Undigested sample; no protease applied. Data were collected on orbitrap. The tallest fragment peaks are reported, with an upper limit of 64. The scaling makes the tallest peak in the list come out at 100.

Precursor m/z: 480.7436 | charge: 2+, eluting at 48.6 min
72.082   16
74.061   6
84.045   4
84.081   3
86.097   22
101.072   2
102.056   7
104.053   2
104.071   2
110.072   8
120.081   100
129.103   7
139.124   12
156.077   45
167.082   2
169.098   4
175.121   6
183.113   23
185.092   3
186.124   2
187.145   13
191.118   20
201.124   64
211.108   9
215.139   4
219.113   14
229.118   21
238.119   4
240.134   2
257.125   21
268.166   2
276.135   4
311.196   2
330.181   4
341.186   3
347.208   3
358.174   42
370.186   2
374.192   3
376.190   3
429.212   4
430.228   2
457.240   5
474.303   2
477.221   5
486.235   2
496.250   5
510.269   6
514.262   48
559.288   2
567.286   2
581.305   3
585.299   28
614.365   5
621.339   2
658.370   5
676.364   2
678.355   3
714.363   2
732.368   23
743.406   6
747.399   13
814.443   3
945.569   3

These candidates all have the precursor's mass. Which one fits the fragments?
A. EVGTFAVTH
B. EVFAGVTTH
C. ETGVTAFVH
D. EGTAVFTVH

B, that is, EVFAGVTTH.

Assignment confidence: confident
Matched peaks: imm F 120.081; a2 201.124; y5 514.262; y1 156.077; y3 358.174; y6 585.299; y7 732.368; y2 257.125; b2 229.118; int. FA-CO 191.118; imm V 72.082; int. FA 219.113; b2-H2O 211.108; imm H 110.072; a1 102.056; imm T 74.061; y4 457.240; y5-H2O 496.250; imm E-H2O 84.045; b4-H2O 429.212; int. FAG 276.135; b3 376.190; b5-H2O 486.235; y7-H2O 714.363; y6-H2O 567.286